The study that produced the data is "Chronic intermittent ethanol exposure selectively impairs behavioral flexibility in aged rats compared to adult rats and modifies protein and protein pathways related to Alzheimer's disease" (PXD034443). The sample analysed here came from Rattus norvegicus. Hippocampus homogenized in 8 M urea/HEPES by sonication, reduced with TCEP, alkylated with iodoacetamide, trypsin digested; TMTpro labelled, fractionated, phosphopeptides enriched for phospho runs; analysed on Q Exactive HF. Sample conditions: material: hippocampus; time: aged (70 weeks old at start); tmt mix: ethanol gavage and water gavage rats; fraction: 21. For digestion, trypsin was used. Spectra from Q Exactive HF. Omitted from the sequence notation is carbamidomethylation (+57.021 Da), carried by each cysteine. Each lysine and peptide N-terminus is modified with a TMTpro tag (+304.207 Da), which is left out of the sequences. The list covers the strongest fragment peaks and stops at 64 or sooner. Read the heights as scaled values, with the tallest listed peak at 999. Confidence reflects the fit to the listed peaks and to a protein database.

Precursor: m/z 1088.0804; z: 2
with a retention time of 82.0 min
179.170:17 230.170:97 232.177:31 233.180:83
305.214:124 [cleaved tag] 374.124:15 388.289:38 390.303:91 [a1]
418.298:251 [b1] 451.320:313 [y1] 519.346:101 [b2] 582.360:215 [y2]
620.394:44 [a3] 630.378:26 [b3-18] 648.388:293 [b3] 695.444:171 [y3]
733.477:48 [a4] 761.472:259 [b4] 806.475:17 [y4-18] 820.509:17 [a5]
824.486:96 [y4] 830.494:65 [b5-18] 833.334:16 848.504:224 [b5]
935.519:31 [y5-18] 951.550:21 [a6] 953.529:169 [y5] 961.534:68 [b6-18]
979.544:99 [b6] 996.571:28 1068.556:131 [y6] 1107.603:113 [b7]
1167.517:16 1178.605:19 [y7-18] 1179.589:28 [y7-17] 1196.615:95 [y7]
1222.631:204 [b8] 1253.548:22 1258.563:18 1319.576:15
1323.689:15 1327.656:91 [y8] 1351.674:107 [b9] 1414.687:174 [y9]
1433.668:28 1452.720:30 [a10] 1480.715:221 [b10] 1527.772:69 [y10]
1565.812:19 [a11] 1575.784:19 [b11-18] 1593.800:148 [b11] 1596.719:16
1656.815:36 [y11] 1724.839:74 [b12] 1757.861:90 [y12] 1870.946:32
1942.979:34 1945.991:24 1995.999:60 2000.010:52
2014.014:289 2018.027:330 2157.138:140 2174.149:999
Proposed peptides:
1. LTELSMQDEELMK	confident, 99%
Mods: only the fixed ones
Formula: C81[13C]14H161N17[15N]4O31S2
Calculated mass: 2174.1460 Da
Intensity explained: 65%
Bonds covered: 12 of 12
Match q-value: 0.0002
Organism: Rattus norvegicus
Neutral mass: 2174.146 Da
Residues whose order the peaks leave open: none